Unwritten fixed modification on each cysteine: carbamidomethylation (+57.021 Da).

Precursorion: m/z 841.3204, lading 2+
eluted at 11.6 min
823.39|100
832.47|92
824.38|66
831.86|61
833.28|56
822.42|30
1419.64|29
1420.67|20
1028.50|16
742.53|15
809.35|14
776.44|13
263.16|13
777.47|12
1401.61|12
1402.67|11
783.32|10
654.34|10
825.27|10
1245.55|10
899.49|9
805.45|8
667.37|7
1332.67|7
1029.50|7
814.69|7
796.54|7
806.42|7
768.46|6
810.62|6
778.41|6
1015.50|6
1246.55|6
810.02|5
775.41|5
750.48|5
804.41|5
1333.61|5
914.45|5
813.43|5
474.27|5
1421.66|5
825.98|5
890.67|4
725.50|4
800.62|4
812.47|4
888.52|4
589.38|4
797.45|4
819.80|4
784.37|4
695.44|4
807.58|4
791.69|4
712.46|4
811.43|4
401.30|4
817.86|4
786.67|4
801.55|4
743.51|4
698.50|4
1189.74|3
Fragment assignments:
263.16 → y2 +PM(+15.99)
654.34 → y6
783.32 → y7 +E
914.45 → y8 +M
1015.50 → y9 +T
667.37 → b6
768.46 → b7 +T
899.49 → b8 +M
1028.50 → b9 +E
1245.55 → b11 +GC
1332.67 → b12 +S
1419.64 → b13 +S
750.48 → b7-H2O
1401.61 → b13-H2O
832.47 → prec-H2O++
784.37 → y7 isotope
1029.50 → b9 isotope
1246.55 → b11 isotope
1333.61 → b12 isotope
1402.67 → b13-H2O isotope
1420.67 → b13 isotope
Sequence: AMHQAQTMEGCSSPM(+15.99)
Confidence in the match: 98%
Modifications: oxidation on M15; Formula: C64H104N20O25S4; Calculated mass: 1680.6364 Da; Precursor mass error: -6.1 ppm; Explained intensity: 36%; Backbone bonds with an ion: 7 of 14; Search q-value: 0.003; Organism: Homo sapiens; Precursor neutral mass: 1680.626 Da; Peptide ends: one end was not made by the enzyme; Residues whose order the peaks leave open: A1-Q6, G10-C11, P14-M15

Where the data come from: The biological material was derived from Homo sapiens. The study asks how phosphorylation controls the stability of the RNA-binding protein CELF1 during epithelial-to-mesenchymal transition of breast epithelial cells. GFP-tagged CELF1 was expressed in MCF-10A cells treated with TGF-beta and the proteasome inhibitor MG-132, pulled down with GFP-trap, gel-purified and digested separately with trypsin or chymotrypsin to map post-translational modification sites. Conditions of this sample: strain: MCF-10A; material: cells, GFP-CELF1 immunoprecipitate gel band; genotype: overexpression of GFP-tagged wild-type CELF1; extract: trypsin digest. Digest: trypsin. Instrument: Orbitrap Fusion Lumos (fragmentation by CID). Fragments were measured at unit resolution, so match them within 0.5 m/z.